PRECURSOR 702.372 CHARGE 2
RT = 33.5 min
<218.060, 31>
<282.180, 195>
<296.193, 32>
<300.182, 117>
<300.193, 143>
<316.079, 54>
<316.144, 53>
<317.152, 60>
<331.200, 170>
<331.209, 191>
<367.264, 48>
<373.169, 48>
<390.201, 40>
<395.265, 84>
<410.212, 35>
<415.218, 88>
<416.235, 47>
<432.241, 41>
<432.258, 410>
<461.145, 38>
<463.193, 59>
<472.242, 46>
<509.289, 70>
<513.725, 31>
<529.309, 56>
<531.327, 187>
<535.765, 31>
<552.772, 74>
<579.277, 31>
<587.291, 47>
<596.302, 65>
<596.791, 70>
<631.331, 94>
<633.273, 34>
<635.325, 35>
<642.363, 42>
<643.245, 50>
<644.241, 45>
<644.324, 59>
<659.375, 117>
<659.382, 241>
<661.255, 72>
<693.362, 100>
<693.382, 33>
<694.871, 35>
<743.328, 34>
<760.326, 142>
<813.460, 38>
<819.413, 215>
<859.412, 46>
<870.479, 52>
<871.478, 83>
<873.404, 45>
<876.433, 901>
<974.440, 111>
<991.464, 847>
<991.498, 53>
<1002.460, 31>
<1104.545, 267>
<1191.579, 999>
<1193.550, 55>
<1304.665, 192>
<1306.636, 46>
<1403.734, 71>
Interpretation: VLSLDGC(+57.02)QVTGVR
Estimated confidence: very strong, 99%
PTMs: carbamidomethylation on C7 | Formula: C58H102N18O20S | Explained intensity: 72% | Bond coverage: 10 of 12 | Protein match: Large ribosomal subunit protein uL3 (rplC, Q9A8V3) | Protein positions: 32-44 | Species: Caulobacter vibrioides | Neutral mass: 1402.729 Da | Residues the ladder does not order: G11-R13
Identified fragments:
218.060: int. GC(+57.02)
282.180: b3-H2O
300.193: b3
331.209: y3
373.169: int. SLDG
395.265: b4-H2O
410.212: y7^2
432.258: y4
461.145: int. DGC(+57.02)Q
531.327: y5
552.772: y10^2
587.291: y11-H2O^2
596.302: y11^2
642.363: y6-NH3
644.324: y12-NH3^2
659.382: y6
693.362: precursor-H2O^2
819.413: y7
859.412: y8-NH3
873.404: b8
876.433: y8
974.440: y9-NH3
991.464: y9
1104.545: y10
1191.579: y11
1304.665: y12
1403.734: precursor

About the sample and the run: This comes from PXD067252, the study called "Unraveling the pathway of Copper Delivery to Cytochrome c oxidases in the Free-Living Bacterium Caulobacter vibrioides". Derived from Caulobacter vibrioides NA1000. Conditions of this sample: strain: NA1000; material: whole cells. Protease: trypsin. Data were collected on timsTOF Pro.